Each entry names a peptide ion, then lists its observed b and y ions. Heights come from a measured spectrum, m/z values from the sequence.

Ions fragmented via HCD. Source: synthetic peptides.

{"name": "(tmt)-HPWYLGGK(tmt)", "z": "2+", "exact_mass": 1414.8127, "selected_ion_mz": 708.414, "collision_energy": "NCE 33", "ms2": [[367.229, 100, "b1"], [376.276, 5, "y1"], [433.297, 7, "y2"], [464.282, 2, "b2"], [490.319, 25, "y3"], [525.303, 3, "y7^2+"], [603.403, 18, "y4"], [650.361, 4, "b3"], [766.466, 15, "y5"], [813.424, 4, "b4"], [926.509, 3, "b5"], [952.545, 6, "y6"], [1049.598, 70, "y7"]]}

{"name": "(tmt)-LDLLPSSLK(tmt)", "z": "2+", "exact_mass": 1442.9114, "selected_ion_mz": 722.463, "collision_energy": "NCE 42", "ms2": [[343.254, 14, "b1"], [376.276, 27, "y1"], [458.281, 100, "b2"], [489.360, 6, "y2"], [571.365, 42, "b3"], [576.392, 7, "y3"], [663.424, 5, "y4"], [684.449, 21, "b4"], [760.477, 39, "y5"], [873.561, 5, "y6"], [986.645, 3, "y7"], [1101.672, 2, "y8"]]}

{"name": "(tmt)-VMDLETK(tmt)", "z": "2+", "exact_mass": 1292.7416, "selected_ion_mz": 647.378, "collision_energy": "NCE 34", "ms2": [[329.239, 49, "b1"], [376.276, 29, "y1"], [460.279, 25, "b2"], [477.323, 43, "y2"], [575.306, 100, "b3"], [606.366, 23, "y3"], [688.390, 13, "b4"], [719.450, 77, "y4"], [817.433, 38, "b5"], [834.477, 28, "y5"], [918.480, 10, "b6"], [965.518, 65, "y6"]]}

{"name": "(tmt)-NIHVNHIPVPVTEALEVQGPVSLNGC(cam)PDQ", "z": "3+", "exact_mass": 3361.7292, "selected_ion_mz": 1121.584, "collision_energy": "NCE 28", "ms2": [[147.076, 11, "y1"], [262.103, 12, "y2"], [359.156, 100, "y3"], [472.767, 15, "b6^2+"], [519.187, 9, "y4"], [529.309, 24, "b7^2+"], [576.208, 6, "y5"], [577.835, 5, "b8^2+"], [594.356, 4, "b3"], [627.369, 25, "b9^2+"], [690.251, 11, "y6"], [693.424, 4, "b4"], [725.430, 10, "b11^2+"], [803.335, 6, "y7"], [807.467, 4, "b5"], [840.475, 11, "b13^2+"], [875.994, 24, "b14^2+"], [890.367, 13, "y8"], [932.536, 16, "b15^2+"], [944.526, 7, "b6"], [997.057, 56, "b16^2+"], [1046.591, 39, "b17^2+"], [1057.610, 32, "b7"], [1086.488, 7, "y10"], [1110.621, 35, "b18^2+"], [1139.131, 17, "b19^2+"], [1143.510, 20, "y11"], [1237.192, 19, "b21^2+"], [1253.732, 12, "b9"], [1280.708, 4, "b22^2+"], [1337.250, 5, "b23^2+"], [1370.637, 4, "y13"], [1394.271, 8, "b24^2+"], [1422.782, 5, "b25^2+"], [1502.797, 11, "b26^2+"]]}

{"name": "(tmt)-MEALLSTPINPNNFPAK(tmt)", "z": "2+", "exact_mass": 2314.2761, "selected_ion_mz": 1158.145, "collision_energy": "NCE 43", "ms2": [[361.211, 27, "b1"], [376.276, 45, "y1"], [447.313, 8, "y2"], [490.253, 78, "b2"], [544.366, 83, "y3"], [561.290, 100, "b3"], [674.374, 88, "b4"], [691.434, 15, "y4"], [787.459, 37, "b5"], [805.477, 5, "y5"], [874.491, 18, "b6"], [919.520, 2, "y6"], [975.538, 6, "b7"], [1016.573, 12, "y7"], [1130.616, 2, "y8"], [1185.675, 2, "b9"], [1299.718, 2, "b10"]]}

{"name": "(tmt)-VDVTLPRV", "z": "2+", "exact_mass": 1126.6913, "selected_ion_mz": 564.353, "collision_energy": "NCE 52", "ms2": [[118.086, 1, "y1"], [274.187, 2, "y2"], [329.239, 16, "b1"], [371.240, 11, "y3"], [444.266, 100, "b2"], [484.324, 2, "y4"], [543.334, 38, "b3"], [585.372, 25, "y5"], [644.382, 23, "b4"], [684.440, 9, "y6"], [757.466, 2, "b5"], [799.467, 2, "y7"]]}

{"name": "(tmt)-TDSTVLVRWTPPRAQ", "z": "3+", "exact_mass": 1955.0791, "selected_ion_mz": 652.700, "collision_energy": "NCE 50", "ms2": [[147.076, 33, "y1"], [218.114, 13, "y2"], [284.664, 3, "y5^2+"], [331.218, 24, "b1"], [335.188, 10, "y6^2+"], [374.215, 7, "y3"], [428.227, 1, "y7^2+"], [446.245, 84, "b2"], [471.267, 22, "y4"], [506.278, 9, "y8^2+"], [533.277, 52, "b3"], [568.320, 57, "y5"], [612.354, 4, "y10^2+"], [634.325, 100, "b4"], [644.367, 5, "b9^2+"], [661.888, 1, "y11^2+"], [669.368, 12, "y6"], [694.890, 2, "b10^2+"], [733.393, 58, "b5"], [755.928, 2, "y13^2+"], [813.442, 2, "y14^2+"], [846.477, 25, "b6"], [855.447, 10, "y7"], [945.545, 8, "b7"]]}